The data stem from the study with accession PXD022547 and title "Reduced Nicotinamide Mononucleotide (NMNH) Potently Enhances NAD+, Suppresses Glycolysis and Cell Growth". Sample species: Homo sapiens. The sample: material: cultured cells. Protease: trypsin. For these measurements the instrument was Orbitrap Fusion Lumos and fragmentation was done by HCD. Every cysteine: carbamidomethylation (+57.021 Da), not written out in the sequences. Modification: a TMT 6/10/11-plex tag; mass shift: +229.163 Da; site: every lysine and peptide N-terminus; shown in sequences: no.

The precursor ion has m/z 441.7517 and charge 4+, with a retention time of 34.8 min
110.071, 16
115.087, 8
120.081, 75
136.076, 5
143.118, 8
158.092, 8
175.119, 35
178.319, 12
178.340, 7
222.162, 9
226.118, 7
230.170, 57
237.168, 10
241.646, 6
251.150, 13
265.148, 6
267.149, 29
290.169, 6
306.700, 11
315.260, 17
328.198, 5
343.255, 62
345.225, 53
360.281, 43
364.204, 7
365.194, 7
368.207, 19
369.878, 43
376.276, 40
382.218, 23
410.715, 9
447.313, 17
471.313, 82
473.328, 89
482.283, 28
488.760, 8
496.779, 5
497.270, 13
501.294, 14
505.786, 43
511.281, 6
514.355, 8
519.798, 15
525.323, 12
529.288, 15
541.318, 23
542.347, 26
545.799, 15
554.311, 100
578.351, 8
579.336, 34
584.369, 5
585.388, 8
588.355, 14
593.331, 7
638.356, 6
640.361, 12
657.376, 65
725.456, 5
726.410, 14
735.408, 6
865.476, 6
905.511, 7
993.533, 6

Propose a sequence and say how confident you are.
LQADPQRFPHGIR 99%

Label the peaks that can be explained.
{"110.07": "Imm-H", "120.08": "Imm-F", "158.09": "y(1)-NH3", "175.12": "y(1)", "226.12": "internal PQ", "230.17": "tag ion", "241.65": "y(4)²⁺", "290.17": "y(5)²⁺", "315.26": "a(1)", "328.20": "y(3)-NH3", "343.26": "b(1)", "345.23": "y(3)", "369.88": "y(9)³⁺", "382.22": "internal PQR", "471.31": "b(2)", "482.28": "y(4)", "497.27": "y(8)-NH3²⁺", "505.79": "y(8)²⁺", "511.28": "b(7)-NH3²⁺", "514.36": "a(3)", "519.80": "b(7)²⁺", "525.32": "b(3)-NH3", "529.29": "internal PQRF", "542.35": "b(3)", "545.80": "y(9)-NH3²⁺", "554.31": "y(9)²⁺", "579.34": "y(5)", "593.33": "b(8)²⁺", "657.38": "b(4)", "726.41": "y(6)", "993.53": "y(8)-NH3"}

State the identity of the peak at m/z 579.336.
m/z 579.336 is y(5): the last 5 residues (PHGIR), charge 1+.

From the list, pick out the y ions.
y1, y3, y4, y5, y6, y8 and y9.